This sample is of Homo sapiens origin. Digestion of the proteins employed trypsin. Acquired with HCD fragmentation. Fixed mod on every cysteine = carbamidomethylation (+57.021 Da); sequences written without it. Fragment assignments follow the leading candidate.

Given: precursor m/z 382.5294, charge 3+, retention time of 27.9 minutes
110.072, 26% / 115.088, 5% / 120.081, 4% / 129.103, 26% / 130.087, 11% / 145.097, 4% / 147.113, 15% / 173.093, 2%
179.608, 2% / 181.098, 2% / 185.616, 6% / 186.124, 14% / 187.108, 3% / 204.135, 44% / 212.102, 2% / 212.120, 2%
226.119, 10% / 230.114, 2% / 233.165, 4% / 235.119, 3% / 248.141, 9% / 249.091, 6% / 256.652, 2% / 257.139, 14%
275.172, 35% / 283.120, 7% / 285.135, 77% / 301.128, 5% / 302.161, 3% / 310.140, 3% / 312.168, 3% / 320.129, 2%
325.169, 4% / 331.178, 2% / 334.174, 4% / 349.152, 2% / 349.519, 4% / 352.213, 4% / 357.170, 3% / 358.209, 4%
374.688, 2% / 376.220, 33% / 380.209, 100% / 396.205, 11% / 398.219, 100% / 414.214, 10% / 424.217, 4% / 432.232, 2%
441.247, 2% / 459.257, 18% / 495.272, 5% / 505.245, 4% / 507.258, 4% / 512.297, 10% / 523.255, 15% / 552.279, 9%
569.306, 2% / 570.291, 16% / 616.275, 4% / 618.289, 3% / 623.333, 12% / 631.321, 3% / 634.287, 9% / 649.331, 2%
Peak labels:
- 147.113: y1
- 204.135: y2
- 275.172: y3
- 376.220: y4
- 523.255: y5
- 374.688: y7++
- 285.135: b2
- 398.219: b3
- 495.272: b4
- 248.141: b4++
- 623.333: b5
- 312.168: b5++
- 129.103: y1-H2O
- 130.087: y1-NH3
- 186.124: y2-H2O
- 187.108: y2-NH3
- 358.209: y4-H2O
- 179.608: y4-H2O++
- 459.257: y5-CH4SO
- 505.245: y5-H2O
- 634.287: y6-NH3
- 380.209: b3-H2O
- 257.139: a2
- 145.097: internal-TA-CO
- 173.093: internal-TA
- 212.102: internal-TAG-H2O
- 226.119: internal-PQ
- 230.114: internal-TAG
- 249.091: internal-M[Oxidation]T
- 320.129: internal-M[Oxidation]TA
- 110.072: H immonium
- 120.081: F immonium
Putative peptide: HFIPQM[Oxidation]TAGK
Confidence in the match: 99%
Modifications: oxidation on M6 | Monoisotopic mass: 1144.5699 Da | Matched intensity: 81% | Residues the ladder does not order: H1-F2